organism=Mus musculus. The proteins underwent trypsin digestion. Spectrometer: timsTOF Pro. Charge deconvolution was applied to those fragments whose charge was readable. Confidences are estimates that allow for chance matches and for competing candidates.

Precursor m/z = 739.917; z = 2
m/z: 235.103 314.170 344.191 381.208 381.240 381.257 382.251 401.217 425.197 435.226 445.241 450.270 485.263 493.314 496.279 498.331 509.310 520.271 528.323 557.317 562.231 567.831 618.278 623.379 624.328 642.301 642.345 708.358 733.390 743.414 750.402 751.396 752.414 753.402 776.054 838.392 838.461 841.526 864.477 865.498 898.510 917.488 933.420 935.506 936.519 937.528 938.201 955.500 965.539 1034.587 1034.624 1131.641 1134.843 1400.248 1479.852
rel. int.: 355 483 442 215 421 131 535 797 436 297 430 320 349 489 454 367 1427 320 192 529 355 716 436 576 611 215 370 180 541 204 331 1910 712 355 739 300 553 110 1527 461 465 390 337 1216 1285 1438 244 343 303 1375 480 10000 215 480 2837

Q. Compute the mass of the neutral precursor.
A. Evaluating 2 × (m/z − 1.00728) gives 1477.819 Da.

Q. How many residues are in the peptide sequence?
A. A total of 13 residues.

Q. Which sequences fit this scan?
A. FSIPVALQLESFK (confidence 99%)

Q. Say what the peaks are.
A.
- 381.208: y3
- 751.396: y6
- 864.477: y7
- 935.506: y8
- 1034.587: y9
- 1131.641: y10
- 235.103: b2
- 445.241: b4
- 733.390: y6-H2O
- 917.488: y8-H2O
- 557.317: y10-H2O^2+
- 838.461: b8-H2O

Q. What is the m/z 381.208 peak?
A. The ion observed at m/z 381.208 is y3. It represents the last 3 residues (SFK), charge 1+.

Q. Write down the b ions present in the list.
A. b2 and b4.

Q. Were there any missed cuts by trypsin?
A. Count: 0.

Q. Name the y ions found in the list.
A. y3, y6, y7, y8, y9 and y10.